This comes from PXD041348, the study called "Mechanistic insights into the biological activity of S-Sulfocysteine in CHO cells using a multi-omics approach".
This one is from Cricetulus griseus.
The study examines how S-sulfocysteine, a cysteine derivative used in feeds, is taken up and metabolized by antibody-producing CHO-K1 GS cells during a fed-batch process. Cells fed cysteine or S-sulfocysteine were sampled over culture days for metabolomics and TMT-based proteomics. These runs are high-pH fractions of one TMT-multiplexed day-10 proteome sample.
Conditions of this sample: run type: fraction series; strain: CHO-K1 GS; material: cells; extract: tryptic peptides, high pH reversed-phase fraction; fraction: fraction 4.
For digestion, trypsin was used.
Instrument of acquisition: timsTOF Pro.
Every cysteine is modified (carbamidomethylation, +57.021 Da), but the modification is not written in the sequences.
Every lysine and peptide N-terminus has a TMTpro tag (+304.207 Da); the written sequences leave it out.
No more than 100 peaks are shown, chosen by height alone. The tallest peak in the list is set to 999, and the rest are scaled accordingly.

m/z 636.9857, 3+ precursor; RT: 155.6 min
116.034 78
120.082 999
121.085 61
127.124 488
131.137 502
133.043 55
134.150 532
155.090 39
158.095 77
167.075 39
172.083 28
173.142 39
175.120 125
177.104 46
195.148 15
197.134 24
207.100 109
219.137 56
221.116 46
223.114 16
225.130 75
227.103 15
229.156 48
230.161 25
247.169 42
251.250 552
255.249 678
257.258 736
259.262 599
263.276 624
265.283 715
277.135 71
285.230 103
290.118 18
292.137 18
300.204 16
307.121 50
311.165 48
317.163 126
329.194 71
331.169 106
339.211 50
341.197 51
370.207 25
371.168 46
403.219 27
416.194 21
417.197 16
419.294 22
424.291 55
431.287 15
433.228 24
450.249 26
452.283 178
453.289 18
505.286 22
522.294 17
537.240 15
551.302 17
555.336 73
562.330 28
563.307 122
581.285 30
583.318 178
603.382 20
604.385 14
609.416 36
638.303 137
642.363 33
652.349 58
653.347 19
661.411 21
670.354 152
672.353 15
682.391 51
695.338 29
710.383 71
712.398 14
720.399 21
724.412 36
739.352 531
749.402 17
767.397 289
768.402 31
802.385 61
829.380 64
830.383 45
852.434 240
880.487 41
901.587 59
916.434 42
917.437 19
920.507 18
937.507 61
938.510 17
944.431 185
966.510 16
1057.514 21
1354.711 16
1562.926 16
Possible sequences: {"FMSCNLITGMFQR": "99%"}
Modified residues: only the fixed ones | Formula: C77[13C]7H134N20[15N]2O22S3 | Calculated monoisotopic mass: 1907.9381 Da | Error: -1.5 ppm | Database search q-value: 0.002 | Peptide ends: one end was not made by the enzyme | Residues whose order the peaks leave open: C4-N5, T8-G9, F11-Q12
Fragment ions: 120.082 F immonium | 121.085 F immonium 13C | 127.124 reporter | 131.137 reporter | 133.043 C(cam) immonium | 134.150 reporter | 158.095 y1-NH3 | 175.120 y1 | 290.118 int. TGM | 424.291 a1 | 433.228 y3-NH3 | 450.249 y3 | 452.283 b1 | 453.289 b1 13C | 555.336 a2 | 581.285 y4 | 583.318 b2 | 642.363 a3 | 652.349 b3-H2O | 653.347 b3-H2O 13C | 670.354 b3 | 739.352 y6 | 852.434 y7 | 916.434 a5 | 917.437 a5 13C | 944.431 b5 | 1057.514 b6